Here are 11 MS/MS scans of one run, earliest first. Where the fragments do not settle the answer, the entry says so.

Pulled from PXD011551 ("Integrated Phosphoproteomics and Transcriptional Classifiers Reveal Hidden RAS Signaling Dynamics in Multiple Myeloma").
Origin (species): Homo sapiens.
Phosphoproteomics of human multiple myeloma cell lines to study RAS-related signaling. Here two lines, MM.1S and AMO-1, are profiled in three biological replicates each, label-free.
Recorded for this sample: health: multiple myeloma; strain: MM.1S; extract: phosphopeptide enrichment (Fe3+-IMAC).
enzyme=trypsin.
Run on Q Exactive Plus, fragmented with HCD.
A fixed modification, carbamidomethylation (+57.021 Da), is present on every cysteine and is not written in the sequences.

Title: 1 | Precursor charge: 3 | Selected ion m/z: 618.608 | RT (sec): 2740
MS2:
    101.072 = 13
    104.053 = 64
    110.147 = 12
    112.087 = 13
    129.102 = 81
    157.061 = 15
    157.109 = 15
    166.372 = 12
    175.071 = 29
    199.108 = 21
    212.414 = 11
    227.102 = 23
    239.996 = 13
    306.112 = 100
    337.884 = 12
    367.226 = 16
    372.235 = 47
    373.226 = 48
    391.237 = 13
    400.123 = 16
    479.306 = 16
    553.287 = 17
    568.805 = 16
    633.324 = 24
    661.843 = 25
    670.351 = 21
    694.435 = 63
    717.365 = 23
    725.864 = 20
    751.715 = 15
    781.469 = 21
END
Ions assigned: b3 at 372.235, b6 at 694.435, b7 at 781.469, b7²⁺ at 391.237, b10²⁺ at 568.805, b11²⁺ at 633.324, b12²⁺ at 661.843, b13²⁺ at 725.864, y2-H3PO4 at 175.071, y3-H3PO4 at 306.112, b2-NH3 at 199.108, b13-NH3²⁺ at 717.365, int(PE) at 227.102, int(KRPP) at 479.306, imm(Q) at 101.072, imm(M) at 104.053, imm(R-NH3) at 112.087
Sequences that fit:
1) SKRPPKSPEEEGQMSS(ph)	weak
2) SKRPPKSPEEEGQMS(ph)S	weak
Species: Homo sapiens

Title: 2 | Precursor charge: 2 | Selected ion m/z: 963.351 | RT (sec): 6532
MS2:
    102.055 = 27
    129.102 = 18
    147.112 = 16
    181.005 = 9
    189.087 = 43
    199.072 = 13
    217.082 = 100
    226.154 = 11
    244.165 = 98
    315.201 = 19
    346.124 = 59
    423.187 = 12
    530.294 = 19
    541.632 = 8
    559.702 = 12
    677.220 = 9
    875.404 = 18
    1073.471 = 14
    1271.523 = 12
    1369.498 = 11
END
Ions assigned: y1 at 147.112, y2 at 244.165, y3 at 315.201, y5 at 530.294, y8 at 875.404, b2 at 217.082, b3 at 346.124, y1-H2O at 129.102, y2-H2O at 226.154, y10-H3PO4 at 1073.471, y12-H3PO4 at 1369.498, b2-H2O at 199.072, a2 at 189.087, imm(E) at 102.055
Sequences that fit:
1) SEEIS(ph)ES(ph)ESEETNAPK	strong
2) SEEIS(ph)ESES(ph)EETNAPK	very weak
Formula: C70H114N18O41P2
Theoretical neutral mass: 1924.6864 Da
Matched intensity: 88%
Species: Homo sapiens

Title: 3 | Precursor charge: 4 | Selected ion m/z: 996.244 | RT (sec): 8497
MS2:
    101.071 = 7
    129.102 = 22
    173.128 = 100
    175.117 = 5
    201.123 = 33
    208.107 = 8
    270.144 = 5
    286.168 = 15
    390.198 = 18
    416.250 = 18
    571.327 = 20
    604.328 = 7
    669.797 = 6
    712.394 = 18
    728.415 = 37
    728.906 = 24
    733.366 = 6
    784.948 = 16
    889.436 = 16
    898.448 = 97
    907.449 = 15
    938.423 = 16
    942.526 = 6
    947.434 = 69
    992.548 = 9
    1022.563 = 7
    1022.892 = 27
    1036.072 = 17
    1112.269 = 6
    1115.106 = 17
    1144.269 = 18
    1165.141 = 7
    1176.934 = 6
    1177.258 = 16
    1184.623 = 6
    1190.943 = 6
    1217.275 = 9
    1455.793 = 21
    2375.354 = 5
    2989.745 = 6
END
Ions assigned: y4 at 416.250, y8 at 712.394, y14 at 1455.793, y14²⁺ at 728.415, y15²⁺ at 784.948, y19²⁺ at 992.548, y20²⁺ at 1036.072, y22²⁺ at 1115.106, y31³⁺ at 1022.563, y34³⁺ at 1144.269, b2 at 201.123, y1-H2O at 129.102, b3-H2O at 270.144, a2 at 173.128, imm(Q) at 101.071
Sequences that fit:
1) TVSS(ph)PPTS(ph)PRPGSAATVSASTSNIIPPRHQKPAGAPATK	very weak
2) TVS(ph)S(ph)PPTSPRPGSAATVSASTSNIIPPRHQKPAGAPATK	very weak
3) TVS(ph)SPPTS(ph)PRPGSAATVSASTSNIIPPRHQKPAGAPATK	very weak
4) TVSSPPTS(ph)PRPGS(ph)AATVSASTSNIIPPRHQKPAGAPATK	very weak

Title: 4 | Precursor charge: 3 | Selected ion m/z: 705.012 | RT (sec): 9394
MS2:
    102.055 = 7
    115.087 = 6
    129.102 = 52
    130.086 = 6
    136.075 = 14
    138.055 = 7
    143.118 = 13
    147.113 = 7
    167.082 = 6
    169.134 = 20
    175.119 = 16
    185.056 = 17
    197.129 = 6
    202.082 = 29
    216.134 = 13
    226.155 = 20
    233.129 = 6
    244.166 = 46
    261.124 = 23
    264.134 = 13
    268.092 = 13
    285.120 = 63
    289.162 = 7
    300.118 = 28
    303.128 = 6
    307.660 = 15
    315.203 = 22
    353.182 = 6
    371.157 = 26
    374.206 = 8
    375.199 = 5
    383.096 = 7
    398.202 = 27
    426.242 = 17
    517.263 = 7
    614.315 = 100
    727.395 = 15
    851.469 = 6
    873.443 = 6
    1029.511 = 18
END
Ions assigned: y1 at 147.113, y2 at 244.166, y3 at 315.203, y5 at 517.263, y6 at 614.315, y6²⁺ at 307.660, y7 at 727.395, y10 at 1029.511, b2 at 202.082, b3 at 383.096, y1-H2O at 129.102, y1-NH3 at 130.086, y2-H2O at 226.155, b2-NH3 at 185.056, b3-H3PO4 at 285.120, b4-H3PO4 at 398.202, b8-H3PO4 at 873.443, int(SK) at 216.134, int(PY-CO) at 233.129, int(PY) at 261.124, int(PSD) at 300.118, int(SNT) at 303.128, int(PSDA) at 371.157, int(PYI) at 374.206, imm(Y) at 136.075
Sequences that fit:
1) SNT(ph)ISKPYISNTLPSDAPK	weak
2) SNTIS(ph)KPYISNTLPSDAPK	weak
3) SNTISKPYIS(ph)NTLPSDAPK	very weak
Species: Homo sapiens

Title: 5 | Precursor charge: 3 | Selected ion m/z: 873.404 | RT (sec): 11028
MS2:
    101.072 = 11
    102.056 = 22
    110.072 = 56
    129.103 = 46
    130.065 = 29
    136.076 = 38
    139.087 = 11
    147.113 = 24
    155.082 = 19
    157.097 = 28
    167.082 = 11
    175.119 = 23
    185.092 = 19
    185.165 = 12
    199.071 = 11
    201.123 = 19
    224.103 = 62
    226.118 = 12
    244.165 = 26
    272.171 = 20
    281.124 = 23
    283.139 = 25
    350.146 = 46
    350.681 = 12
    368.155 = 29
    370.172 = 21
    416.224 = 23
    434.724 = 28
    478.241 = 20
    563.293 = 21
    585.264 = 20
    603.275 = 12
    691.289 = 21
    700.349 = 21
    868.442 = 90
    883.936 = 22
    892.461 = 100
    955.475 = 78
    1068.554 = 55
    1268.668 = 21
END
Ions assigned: y1 at 175.119, y2 at 272.171, y4 at 416.224, y5 at 563.293, y6 at 700.349, y6²⁺ at 350.681, y8 at 868.442, y8²⁺ at 434.724, y9 at 955.475, y9²⁺ at 478.241, y10 at 1068.554, y12 at 1268.668, y17²⁺ at 892.461, b2 at 185.092, y17-NH3²⁺ at 883.936, b2-H2O at 167.082, b3-H2O at 224.103, b4-H2O at 281.124, b5-H2O at 368.155, a2 at 157.097, int(PG) at 155.082, int(SI) at 201.123, int(PGQ) at 283.139, int(SPGQ) at 370.172, int(PPTGYS) at 603.275, imm(Q) at 101.072, imm(H) at 110.072, imm(Y) at 136.076
Sequences that fit:
1) SPGGSPGQS(ph)PPTGYSILSPAHFSGPR	weak
2) SPGGS(ph)PGQSPPTGYSILSPAHFSGPR	very weak
3) S(ph)PGGSPGQSPPTGYSILSPAHFSGPR	very weak
Species: Homo sapiens

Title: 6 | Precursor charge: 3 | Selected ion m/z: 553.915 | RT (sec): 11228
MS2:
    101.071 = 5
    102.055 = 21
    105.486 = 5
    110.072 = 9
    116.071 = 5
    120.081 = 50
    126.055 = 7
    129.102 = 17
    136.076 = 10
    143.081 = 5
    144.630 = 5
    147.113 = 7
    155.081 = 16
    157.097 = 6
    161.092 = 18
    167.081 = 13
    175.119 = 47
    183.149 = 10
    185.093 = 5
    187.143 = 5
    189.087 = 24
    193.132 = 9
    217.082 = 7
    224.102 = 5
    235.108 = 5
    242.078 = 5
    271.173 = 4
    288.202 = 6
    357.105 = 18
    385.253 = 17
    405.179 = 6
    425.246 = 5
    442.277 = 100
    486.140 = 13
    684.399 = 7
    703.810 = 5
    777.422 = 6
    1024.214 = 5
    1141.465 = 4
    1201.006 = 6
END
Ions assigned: y1 at 175.119, y2 at 288.202, y3 at 385.253, y3²⁺ at 193.132, y4 at 442.277, y6 at 684.399, b2 at 189.087, y2-NH3 at 271.173, y4-NH3 at 425.246, b4-H3PO4 at 405.179, a2 at 161.092, int(VG-CO) at 129.102, int(GP) at 155.081, int(VG) at 157.097, int(SF) at 235.108, imm(E) at 102.055, imm(F) at 120.081
Sequences that fit:
1) TSFS(ph)VGSDDELGPIR	weak
2) TSFSVGS(ph)DDELGPIR	weak
Species: Homo sapiens

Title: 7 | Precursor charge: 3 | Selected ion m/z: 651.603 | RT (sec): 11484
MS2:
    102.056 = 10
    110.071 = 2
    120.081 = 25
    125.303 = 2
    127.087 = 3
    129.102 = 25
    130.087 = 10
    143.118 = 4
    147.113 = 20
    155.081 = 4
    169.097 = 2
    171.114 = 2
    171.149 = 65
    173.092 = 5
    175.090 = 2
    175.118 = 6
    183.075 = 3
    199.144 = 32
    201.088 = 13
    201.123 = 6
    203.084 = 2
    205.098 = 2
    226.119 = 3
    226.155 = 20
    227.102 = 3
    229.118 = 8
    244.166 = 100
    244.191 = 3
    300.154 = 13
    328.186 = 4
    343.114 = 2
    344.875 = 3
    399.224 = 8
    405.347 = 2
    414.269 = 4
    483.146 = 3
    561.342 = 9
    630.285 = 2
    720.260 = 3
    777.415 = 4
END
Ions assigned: y1 at 147.113, y2 at 244.166, y4 at 414.269, y5 at 561.342, y7 at 777.415, b2 at 199.144, b3 at 328.186, b4 at 399.224, y1-H2O at 129.102, y1-NH3 at 130.087, y2-H2O at 226.155, a2 at 171.149, int(AV-CO) at 143.118, int(AV) at 171.114, int(EA-CO) at 173.092, int(EA-H2O) at 183.075, int(EA) at 201.088, int(VE-CO) at 201.123, int(FG) at 205.098, int(VE) at 229.118, int(VEA) at 300.154, imm(E) at 102.056, imm(F) at 120.081
Sequences that fit:
1) VVEAVNS(ph)DS(ph)DSEFGIPK	moderate
2) VVEAVNSDS(ph)DS(ph)EFGIPK	very weak
3) VVEAVNS(ph)DSDS(ph)EFGIPK	very weak
Species: Homo sapiens

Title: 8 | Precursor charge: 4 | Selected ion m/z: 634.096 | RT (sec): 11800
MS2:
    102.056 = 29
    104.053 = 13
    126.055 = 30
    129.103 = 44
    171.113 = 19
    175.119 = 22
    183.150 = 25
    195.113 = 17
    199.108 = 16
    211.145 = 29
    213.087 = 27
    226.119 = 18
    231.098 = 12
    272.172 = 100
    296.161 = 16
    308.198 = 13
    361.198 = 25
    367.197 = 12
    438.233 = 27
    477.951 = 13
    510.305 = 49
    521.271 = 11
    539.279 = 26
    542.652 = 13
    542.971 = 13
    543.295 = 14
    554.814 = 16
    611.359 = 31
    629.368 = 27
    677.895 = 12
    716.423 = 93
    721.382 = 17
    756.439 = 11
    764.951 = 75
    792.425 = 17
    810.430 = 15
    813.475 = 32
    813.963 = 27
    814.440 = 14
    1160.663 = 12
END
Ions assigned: y1 at 175.119, y2 at 272.172, b2 at 199.108, b3 at 296.161, b6 at 539.279, b9 at 810.430, y11-H3PO4²⁺ at 554.814, y12-H3PO4²⁺ at 611.359, y14-H3PO4²⁺ at 716.423, y15-H3PO4²⁺ at 764.951, y16-H3PO4²⁺ at 813.475, b6-H2O at 521.271, b8-H2O at 721.382, b9-H2O at 792.425, a2 at 171.113, int(PL-CO) at 183.150, int(PP) at 195.113, int(PL) at 211.145, int(PPL) at 308.198, int(PPTA) at 367.197, int(PPTAA) at 438.233
Sequences that fit:
1) TPPTAALSAPPPLISTLGGRPVS(ph)PR	moderate
2) TPPTAALSAPPPLIS(ph)TLGGRPVSPR	very weak
3) TPPTAALSAPPPLIST(ph)LGGRPVSPR	very weak
Species: Homo sapiens

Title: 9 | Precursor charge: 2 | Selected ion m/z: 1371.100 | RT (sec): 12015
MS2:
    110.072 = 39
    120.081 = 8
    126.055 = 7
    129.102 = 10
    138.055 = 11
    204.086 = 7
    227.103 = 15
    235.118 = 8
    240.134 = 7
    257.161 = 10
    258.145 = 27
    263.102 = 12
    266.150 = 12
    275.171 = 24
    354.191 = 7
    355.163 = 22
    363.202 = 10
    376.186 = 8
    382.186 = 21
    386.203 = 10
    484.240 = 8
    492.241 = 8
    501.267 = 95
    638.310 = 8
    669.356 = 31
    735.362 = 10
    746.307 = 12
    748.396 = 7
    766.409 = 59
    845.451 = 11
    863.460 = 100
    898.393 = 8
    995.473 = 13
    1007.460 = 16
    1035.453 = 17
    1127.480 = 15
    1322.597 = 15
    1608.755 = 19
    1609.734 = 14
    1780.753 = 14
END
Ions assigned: y2 at 275.171, y4 at 501.267, y6 at 669.356, y7 at 766.409, y8 at 863.460, b2 at 263.102, b3 at 376.186, b7 at 898.393, b8 at 1035.453, y1-H2O at 129.102, y2-H2O at 257.161, y2-NH3 at 258.145, y3-H2O at 386.203, y4-NH3 at 484.240, y7-H2O at 748.396, y8-H2O at 845.451, y13-NH3²⁺ at 746.307, y15-H3PO4 at 1608.755, y18-H3PO4²⁺ at 995.473, b15-H3PO4 at 1780.753, a8 at 1007.460, int(PE) at 227.103, int(HP) at 235.118, int(PPA) at 266.150, int(PEQ) at 355.163, int(PPPA) at 363.202, int(PFH) at 382.186, int(PPAPE) at 492.241, imm(H) at 110.072, imm(F) at 120.081
Sequences that fit:
1) FDIYDPFHPTDEAYS(ph)PPPAPEQK	moderate
2) FDIYDPFHPT(ph)DEAYSPPPAPEQK	very weak
Species: Homo sapiens

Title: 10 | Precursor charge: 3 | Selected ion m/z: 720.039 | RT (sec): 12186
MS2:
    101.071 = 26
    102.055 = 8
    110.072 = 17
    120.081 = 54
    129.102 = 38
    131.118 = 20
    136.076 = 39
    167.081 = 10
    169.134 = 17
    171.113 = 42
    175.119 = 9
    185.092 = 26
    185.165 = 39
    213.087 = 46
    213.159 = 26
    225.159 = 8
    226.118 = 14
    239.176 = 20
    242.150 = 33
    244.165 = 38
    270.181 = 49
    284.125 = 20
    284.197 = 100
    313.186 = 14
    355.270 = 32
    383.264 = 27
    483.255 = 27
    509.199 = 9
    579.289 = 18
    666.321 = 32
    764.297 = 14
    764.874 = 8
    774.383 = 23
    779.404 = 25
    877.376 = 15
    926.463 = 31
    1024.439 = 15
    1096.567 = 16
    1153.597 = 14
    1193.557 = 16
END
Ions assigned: y2 at 244.165, y6 at 764.297, y7 at 877.376, y8 at 1024.439, b2 at 171.113, b3 at 284.197, b4 at 383.264, y1-H2O at 129.102, y3-H3PO4 at 313.186, y5-H3PO4 at 579.289, y6-H3PO4 at 666.321, y7-H3PO4 at 779.404, y8-H3PO4 at 926.463, y10-H3PO4 at 1096.567, y11-H3PO4 at 1153.597, a4 at 355.270, int(PD-CO) at 185.092, int(LV-CO) at 185.165, int(PD) at 213.087, int(LV) at 213.159, int(QP) at 226.118, int(LQ) at 242.150, int(GLV) at 270.181, int(PDA) at 284.125, imm(Q) at 101.071, imm(E) at 102.055, imm(H) at 110.072, imm(F) at 120.081
Sequences that fit:
1) LGLVLQPDAGGLFLSHES(ph)PK	very strong
Formula: C95H153N24O31P
Theoretical neutral mass: 2157.0871 Da
Matched intensity: 80%
Species: Homo sapiens

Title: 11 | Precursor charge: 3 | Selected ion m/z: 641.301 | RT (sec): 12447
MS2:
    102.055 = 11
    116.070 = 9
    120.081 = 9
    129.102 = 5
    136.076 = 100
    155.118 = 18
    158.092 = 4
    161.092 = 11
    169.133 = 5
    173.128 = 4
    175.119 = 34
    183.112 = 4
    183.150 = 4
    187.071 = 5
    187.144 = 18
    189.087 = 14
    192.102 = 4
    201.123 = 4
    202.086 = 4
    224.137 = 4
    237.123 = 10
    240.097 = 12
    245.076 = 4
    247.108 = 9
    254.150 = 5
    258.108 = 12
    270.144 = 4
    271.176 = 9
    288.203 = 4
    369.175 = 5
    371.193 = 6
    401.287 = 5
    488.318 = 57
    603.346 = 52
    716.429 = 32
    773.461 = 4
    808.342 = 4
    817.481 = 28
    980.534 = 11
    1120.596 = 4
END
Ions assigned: y1 at 175.119, y2 at 288.203, y3 at 401.287, y4 at 488.318, y5 at 603.346, y6 at 716.429, y7 at 817.481, y8 at 980.534, b2 at 189.087, y1-NH3 at 158.092, y2-NH3 at 271.176, y10-H2O at 1120.596, b3-H3PO4 at 258.108, b4-H3PO4 at 371.193, a2 at 161.092, int(SI-CO) at 173.128, int(SI-H2O) at 183.112, int(AD) at 187.071, int(SI) at 201.123, int(DE) at 245.076, imm(E) at 102.055, imm(Y) at 136.076
Sequences that fit:
1) TSS(ph)IADEGTYTLDSILR	weak
2) TSSIADEGT(ph)YTLDSILR	weak
Species: Homo sapiens